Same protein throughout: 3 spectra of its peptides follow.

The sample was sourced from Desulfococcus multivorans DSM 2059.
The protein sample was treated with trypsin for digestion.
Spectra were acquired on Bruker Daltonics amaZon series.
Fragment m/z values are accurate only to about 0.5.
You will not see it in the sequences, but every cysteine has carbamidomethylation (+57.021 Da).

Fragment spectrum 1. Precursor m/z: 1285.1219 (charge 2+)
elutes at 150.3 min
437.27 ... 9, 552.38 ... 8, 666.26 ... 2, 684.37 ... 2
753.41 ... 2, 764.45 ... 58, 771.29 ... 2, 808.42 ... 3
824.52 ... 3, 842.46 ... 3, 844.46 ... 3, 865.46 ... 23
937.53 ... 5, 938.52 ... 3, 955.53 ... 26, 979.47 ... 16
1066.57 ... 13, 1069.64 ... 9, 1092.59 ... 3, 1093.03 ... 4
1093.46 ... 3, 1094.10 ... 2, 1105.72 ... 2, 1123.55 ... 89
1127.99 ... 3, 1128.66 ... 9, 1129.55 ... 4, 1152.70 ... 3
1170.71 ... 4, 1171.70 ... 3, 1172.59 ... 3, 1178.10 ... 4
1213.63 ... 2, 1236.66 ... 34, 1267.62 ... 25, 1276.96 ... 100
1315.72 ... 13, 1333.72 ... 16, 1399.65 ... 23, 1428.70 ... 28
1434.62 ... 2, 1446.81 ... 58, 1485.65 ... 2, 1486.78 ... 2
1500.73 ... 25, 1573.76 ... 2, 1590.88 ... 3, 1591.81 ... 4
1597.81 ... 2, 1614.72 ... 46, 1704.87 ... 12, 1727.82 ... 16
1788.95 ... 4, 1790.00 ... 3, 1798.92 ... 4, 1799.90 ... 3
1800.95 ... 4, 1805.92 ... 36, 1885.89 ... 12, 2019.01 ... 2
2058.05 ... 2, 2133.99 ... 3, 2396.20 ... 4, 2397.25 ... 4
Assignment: SGAVAQGLSAINTYIGSNTPDDYVR 99%
Peak identities:
y3 437.27
y4 552.38
b8-H2O 666.26
b8 684.37
b9-H2O 753.41
y6 764.45
b9 771.29
b10-H2O 824.52
b10 842.46
y7 865.46
b11-H2O 937.53
b11 955.53
y8 979.47
y9 1066.57
b12 1069.64
y20(2+) 1093.03
y10 1123.55
y21(2+) 1127.99
b13-H2O 1152.70
b13 1170.71
b13 13C 1171.70
y11 1236.66
b14-H2O 1315.72
b14 1333.72
y12 1399.65
b15-H2O 1428.70
b15 1446.81
y13 1500.73
b17-NH3 1573.76
b17 1590.88
b17 13C 1591.81
y14-NH3 1597.81
y14 1614.72
b18 1704.87
y15 1727.82
b19-NH3 1788.95
b19-NH3 13C 1790.00
y16 1798.92
y16 13C 1799.90
b19 1805.92
y17 1885.89

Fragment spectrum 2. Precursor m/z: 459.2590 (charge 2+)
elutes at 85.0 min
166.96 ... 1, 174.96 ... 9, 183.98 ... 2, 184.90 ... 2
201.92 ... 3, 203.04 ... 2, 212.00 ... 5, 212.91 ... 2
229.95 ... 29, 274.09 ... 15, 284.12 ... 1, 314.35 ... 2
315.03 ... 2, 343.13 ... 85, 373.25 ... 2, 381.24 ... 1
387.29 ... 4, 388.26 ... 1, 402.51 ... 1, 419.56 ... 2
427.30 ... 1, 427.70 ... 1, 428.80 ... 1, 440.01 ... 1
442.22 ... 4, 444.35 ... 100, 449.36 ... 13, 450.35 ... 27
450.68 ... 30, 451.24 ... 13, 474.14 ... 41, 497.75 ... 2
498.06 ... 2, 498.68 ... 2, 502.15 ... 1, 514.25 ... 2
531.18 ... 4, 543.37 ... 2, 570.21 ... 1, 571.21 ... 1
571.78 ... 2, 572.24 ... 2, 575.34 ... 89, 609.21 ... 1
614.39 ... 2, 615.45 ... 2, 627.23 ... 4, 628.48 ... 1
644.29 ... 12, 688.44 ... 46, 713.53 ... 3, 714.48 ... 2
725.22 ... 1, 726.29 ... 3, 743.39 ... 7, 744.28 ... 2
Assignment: NDLMGLVR 99%
Peak identities:
y1 174.96
b2-H2O 212.00
b2 229.95
y2 274.09
b3 343.13
y3 387.29
y3 13C 388.26
y4 444.35
p-H2O(2+) 450.35
b4 474.14
b5 531.18
y5 575.34
b6-NH3 627.23
b6 644.29
y6 688.44
b7-NH3 726.29
b7 743.39
b7 13C 744.28

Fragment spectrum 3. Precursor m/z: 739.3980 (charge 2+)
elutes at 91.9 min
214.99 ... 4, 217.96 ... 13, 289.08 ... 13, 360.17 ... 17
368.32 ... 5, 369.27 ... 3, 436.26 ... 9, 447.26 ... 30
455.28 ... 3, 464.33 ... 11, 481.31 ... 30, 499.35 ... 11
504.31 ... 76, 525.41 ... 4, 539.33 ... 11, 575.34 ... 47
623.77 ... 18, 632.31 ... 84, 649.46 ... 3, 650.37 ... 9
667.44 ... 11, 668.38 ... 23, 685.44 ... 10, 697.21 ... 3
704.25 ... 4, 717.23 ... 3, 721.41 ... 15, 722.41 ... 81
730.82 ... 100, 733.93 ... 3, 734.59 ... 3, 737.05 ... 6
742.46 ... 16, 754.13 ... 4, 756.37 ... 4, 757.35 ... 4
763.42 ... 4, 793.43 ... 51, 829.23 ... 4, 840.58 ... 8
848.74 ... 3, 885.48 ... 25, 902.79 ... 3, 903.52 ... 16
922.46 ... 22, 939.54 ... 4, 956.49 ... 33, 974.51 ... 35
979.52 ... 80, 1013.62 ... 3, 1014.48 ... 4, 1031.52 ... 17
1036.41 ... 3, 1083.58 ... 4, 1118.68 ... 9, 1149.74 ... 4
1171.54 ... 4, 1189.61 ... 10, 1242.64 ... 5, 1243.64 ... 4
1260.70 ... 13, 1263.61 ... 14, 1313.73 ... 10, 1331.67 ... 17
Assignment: TLNGLGEAFAGSAAAK 99%
Peak identities:
y3 289.08
y4 360.17
b4-H2O 368.32
y5 447.26
b5-H2O 481.31
b5 499.35
y6 504.31
b6-NH3 539.33
y7 575.34
y14(2+) 632.31
b7-H2O 667.44
b7-NH3 668.38
b7 685.44
y8 722.41
p-H2O(2+) 730.82
b8 756.37
y9 793.43
b9-H2O 885.48
b9 903.52
y10 922.46
b10-H2O 956.49
b10 974.51
y11 979.52
b11-H2O 1013.62
b11-NH3 1014.48
b11 1031.52
b12 1118.68
y13 1149.74
b13-H2O 1171.54
b13 1189.61
b14-H2O 1242.64
b14 1260.70
y14 1263.61
b15-H2O 1313.73
b15 1331.67

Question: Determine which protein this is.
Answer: Adenylylsulfate reductase, alpha subunit (dsmv_0618, S7UU91).

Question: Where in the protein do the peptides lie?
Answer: SGAVAQGLSAINTYIGSNTPDDYVR (62-86), NDLMGLVR (90-97), TLNGLGEAFAGSAAAK (295-310).

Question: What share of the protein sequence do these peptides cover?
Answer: The sequence coverage is 49 of 657 residues, equal to 7%.